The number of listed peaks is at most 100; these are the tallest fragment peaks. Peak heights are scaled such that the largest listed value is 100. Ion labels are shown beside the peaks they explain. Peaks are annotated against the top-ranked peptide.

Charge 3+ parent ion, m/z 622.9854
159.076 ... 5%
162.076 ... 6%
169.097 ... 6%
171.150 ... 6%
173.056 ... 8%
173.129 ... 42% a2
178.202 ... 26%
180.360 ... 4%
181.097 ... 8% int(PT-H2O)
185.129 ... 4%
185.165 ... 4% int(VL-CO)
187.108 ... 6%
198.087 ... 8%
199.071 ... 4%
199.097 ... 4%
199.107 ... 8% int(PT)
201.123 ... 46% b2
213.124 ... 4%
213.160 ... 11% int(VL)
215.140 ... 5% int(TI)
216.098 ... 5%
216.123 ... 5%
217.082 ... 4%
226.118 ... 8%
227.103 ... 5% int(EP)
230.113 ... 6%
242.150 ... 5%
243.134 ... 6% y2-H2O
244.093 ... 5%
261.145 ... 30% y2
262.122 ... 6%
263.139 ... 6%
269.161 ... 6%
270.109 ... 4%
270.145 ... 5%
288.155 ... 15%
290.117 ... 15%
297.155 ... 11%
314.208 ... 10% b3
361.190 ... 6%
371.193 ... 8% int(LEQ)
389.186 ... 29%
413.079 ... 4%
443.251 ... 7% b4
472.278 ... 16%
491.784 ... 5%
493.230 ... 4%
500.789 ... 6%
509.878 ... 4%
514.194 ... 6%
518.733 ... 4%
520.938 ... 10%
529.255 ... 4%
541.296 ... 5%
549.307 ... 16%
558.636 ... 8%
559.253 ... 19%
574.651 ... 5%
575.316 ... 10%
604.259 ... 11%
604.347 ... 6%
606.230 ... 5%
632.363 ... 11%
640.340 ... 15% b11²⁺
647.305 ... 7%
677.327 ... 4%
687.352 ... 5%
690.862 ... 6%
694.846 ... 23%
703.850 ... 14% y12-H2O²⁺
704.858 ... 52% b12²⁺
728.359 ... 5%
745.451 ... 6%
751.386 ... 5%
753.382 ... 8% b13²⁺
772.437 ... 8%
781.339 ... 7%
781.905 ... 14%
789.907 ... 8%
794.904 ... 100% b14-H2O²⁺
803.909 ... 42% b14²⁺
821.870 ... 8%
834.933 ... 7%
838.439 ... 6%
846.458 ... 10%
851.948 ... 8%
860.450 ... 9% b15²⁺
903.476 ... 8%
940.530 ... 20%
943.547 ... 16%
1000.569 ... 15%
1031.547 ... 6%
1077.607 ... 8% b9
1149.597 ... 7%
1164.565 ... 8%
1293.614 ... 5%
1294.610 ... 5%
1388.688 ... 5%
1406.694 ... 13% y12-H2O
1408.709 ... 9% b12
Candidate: TVLEQQKIHSDEPTIE
Match confidence: 99%
Modifications: none
Molecular formula: C80H131N21O30
Cleavages seen: 9 of 15
Protein: NAC-A/B domain-containing protein (LOC112273615, A0A2K1IUR6)
Protein positions: 11-26
Measured neutral mass: 1865.934 Da

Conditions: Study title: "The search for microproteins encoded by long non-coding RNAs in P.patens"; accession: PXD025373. Sample species: Physcomitrium patens. Endogenous peptide extraction as described previously; LC-MS/MS on a Q Exactive HF. Recorded for this sample: material: gametophore; extract: endogenous peptides. The analysis was done without digesting the sample with a protease. Recorded with HCD fragmentation (instrument: Q Exactive HF).